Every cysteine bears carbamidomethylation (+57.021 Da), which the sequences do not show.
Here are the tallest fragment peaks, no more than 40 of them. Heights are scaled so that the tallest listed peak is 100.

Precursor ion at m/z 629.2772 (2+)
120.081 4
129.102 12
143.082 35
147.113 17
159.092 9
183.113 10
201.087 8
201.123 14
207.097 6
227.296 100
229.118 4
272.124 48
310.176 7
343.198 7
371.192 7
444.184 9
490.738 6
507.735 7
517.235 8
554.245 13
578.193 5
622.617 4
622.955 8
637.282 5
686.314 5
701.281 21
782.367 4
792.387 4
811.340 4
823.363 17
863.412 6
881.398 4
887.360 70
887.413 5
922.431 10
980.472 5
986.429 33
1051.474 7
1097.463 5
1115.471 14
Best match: AAEVWM(+15.99)DEYK
Reliability: 99%
Runners-up: nothing close
PTMs: oxidation on M6 | Elemental formula: C56H80N12O19S | Calculated mass: 1256.5383 Da | Precursor mass error: +1.2 ppm | Matched intensity: 67% | Bonds covered: 7 of 9 | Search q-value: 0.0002 | Residues the ladder does not order: D7-E8
Annotated peaks: 147.113 is y1, 310.176 is y2, 554.245 is y4, 701.281 is y5, 887.360 is y6, 444.184 is y6^2, 986.429 is y7, 1115.471 is y8, 143.082 is b2, 272.124 is b3, 371.192 is b4, 129.102 is y1-H2O, 637.282 is y5-CH4SO, 823.363 is y6-CH4SO, 922.431 is y7-CH4SO, 1051.474 is y8-CH4SO, 1097.463 is y8-H2O, 343.198 is a4, 201.087 is internal-AE, 201.123 is internal-EV-CO, 229.118 is internal-EV, 578.193 is internal-WM(+15.99)DE, 159.092 is immonium W

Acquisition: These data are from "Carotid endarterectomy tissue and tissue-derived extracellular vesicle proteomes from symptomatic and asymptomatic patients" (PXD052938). This one is from Homo sapiens. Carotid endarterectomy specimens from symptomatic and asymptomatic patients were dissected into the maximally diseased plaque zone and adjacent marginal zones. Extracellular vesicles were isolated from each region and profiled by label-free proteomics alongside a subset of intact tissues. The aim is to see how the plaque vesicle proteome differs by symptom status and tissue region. Digestion was done with trypsin. Instrument = Orbitrap Exploris 480; fragmentation = HCD.